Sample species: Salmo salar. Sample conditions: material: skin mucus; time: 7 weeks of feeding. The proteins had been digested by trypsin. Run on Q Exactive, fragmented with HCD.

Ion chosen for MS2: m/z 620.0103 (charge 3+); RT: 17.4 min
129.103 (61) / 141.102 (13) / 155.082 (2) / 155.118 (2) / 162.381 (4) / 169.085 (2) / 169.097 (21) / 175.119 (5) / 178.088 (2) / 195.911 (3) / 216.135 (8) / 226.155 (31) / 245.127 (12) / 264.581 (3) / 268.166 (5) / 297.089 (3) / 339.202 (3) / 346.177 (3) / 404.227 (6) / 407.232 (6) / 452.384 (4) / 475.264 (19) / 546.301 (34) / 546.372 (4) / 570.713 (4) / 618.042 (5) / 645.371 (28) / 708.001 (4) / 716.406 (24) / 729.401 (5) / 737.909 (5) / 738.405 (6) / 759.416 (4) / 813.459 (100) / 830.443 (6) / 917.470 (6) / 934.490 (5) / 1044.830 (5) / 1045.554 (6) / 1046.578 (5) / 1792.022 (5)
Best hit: TGPKPFTTSKPAVAAAASR - almost certain
Elemental formula: C82H136N24O25 | Calculated monoisotopic mass: 1857.0108 Da | Taxon: Salmo salar | Residues the ladder does not order: T1-K4, P5-T7, A16-S18
Matched peaks: 175.119 [y1]; 404.227 [y4]; 475.264 [y5]; 546.301 [y6]; 645.371 [y7]; 716.406 [y8]; 813.459 [y9]; 407.232 [y9++]; 737.909 [y15++]; 729.401 [b7]; 830.443 [b8]; 917.470 [b9]; 1045.554 [b10]; 245.127 [y2-NH3]; 141.102 [int PA-CO]; 155.082 [int GP]; 169.097 [int PA]; 216.135 [int SK]; 226.155 [int PK]; 268.166 [int PAV]; 339.202 [int PAVA]; 346.177 [int PFT]; 738.405 [y15++ isotope]